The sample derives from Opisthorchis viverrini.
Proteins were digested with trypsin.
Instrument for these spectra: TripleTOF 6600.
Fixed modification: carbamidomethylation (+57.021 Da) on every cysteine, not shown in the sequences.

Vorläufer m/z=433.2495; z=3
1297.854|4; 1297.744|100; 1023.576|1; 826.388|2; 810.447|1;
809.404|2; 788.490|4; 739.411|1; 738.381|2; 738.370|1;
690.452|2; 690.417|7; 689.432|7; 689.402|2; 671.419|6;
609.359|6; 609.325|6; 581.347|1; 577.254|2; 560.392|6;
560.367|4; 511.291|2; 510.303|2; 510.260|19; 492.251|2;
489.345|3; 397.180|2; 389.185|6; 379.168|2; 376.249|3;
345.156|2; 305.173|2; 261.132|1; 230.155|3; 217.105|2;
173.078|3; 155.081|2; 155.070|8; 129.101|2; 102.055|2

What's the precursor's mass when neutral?
The calculation (m/z − 1.00728) × 3 returns 1296.727 Da.

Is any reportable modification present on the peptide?
No.

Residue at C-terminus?
It is lysine (K).

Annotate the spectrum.
376.249 (y3), 489.345 (y4), 560.367 (y5), 689.432 (y6), 788.490 (y7), 397.180 (b4), 510.260 (b5), 609.325 (b6), 305.173 (b6 2+), 738.381 (b7), 809.404 (b8), 129.101 (y1-H2O), 671.419 (y6-H2O), 379.168 (b4-H2O), 492.251 (b5-H2O), 1297.744 (precursor), 102.055 (immonium E)

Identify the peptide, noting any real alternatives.
HGTTLVEAITKK 90%

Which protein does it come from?
Annexin (T265_09134, A0A074ZHV1), residues 241 to 252; the same sequence is also encoded elsewhere (other genes: 1).

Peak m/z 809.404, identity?
m/z 809.404, ion b8, the first 8 residues (HGTTLVEA), charge 1+.

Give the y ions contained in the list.
y3, y4, y5, y6 and y7.

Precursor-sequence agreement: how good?
Error -10.4 ppm vs. calculated m/z 433.2540.